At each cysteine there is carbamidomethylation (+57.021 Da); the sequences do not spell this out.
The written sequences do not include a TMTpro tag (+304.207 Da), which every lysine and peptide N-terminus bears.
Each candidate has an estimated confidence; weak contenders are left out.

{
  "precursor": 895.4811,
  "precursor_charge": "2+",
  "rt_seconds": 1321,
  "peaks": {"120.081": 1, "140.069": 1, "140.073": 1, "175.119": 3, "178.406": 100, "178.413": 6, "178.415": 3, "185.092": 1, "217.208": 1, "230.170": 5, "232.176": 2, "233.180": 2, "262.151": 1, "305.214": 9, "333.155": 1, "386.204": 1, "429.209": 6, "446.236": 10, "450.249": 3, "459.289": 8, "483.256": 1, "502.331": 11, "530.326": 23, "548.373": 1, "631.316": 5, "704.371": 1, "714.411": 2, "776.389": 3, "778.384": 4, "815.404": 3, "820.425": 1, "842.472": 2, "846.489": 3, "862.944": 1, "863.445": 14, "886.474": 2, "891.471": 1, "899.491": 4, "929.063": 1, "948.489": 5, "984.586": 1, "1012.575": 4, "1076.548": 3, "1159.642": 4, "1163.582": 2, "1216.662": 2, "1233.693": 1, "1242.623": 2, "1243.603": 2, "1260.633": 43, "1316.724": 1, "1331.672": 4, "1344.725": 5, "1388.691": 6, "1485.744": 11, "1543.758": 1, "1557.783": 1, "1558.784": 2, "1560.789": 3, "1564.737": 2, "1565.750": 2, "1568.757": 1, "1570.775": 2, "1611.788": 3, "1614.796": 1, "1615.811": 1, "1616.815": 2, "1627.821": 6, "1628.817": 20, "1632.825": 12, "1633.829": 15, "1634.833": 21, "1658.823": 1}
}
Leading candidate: PGAPSQGLFGQPSSR, probability 99%
Precursor error: +1.8 ppm
Backbone bonds with an ion: 13 of 14
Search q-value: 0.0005
Protein match: Nuclear receptor coactivator 5 (NCOA5, Q9HCD5)
Species: Homo sapiens
Neutral mass: 1788.948 Da
Residues the ladder does not order: P12-S13
Peak annotations: 1260.633 = y12, 530.326 = b3, 502.331 = a3, 446.236 = y4, 305.214 = tag ion, 459.289 = b2, 429.209 = y4-NH3, 1388.691 = y14, 1344.725 = b11, 948.489 = y9, 631.316 = y6, 899.491 = b7, 778.384 = y7, 1331.672 = y13, 1012.575 = b8, 1159.642 = b9, 175.119 = y1, 1076.548 = y10, 886.474 = precursor-H2O++, 1242.623 = y12-H2O, 1216.662 = b10, 714.411 = b5, 1163.582 = y11, 842.472 = b6, 1243.603 = y12-NH3, 984.586 = a8, 483.256 = PSQGL internal, 120.081 = imm F, 262.151 = y2, 333.155 = FGQ internal, 891.471 = y8, 386.204 = SQGL internal, 1316.724 = a11

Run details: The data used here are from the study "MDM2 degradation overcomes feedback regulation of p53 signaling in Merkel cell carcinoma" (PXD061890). Sample species: Homo sapiens. Enzyme used for proteolysis: trypsin. Fragmentation was carried out by HCD, with Orbitrap Fusion Lumos as the instrument.